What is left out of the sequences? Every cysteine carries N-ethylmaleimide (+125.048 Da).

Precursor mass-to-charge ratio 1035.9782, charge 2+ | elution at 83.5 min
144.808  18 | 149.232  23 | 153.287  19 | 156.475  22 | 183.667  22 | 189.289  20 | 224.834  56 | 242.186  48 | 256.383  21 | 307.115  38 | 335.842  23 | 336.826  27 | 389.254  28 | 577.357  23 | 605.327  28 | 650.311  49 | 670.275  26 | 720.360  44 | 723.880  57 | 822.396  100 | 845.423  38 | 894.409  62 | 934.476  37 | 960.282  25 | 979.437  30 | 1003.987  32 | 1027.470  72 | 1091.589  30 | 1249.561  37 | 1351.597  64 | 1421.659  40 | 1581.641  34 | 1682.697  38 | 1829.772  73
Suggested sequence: IKFTDDGEDEVTANSSNTK (90%)
Modified residues: none | Chemical formula: C85H135N23O37 | Monoisotopic mass: 2069.9389 Da | Precursor error: +1.4 ppm | Explained intensity: 52% | Cleavages seen: 8 of 18 | Source protein: Nucleolar complex protein 1 (Noc1, Q9VTE6) | Organism: Drosophila melanogaster | Neutral mass: 2069.942 Da
Annotation: 242.186 = b2; 389.254 = b3; 605.327 = b5; 650.311 = y6; 720.360 = b6; 822.396 = y8; 979.437 = y18^2; 1027.470 = parent-17^2; 1249.561 = b11; 1351.597 = y13; 1421.659 = b13; 1581.641 = y15; 1682.697 = y16; 1829.772 = y17

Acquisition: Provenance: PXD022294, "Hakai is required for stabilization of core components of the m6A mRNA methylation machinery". Biological source: Drosophila melanogaster. Experimental condition: strain: S2R+; material: cells; genotype: control knockdown (lacZ dsRNA). Digestion enzyme: trypsin. Spectra from Q Exactive Plus, fragmentation method HCD.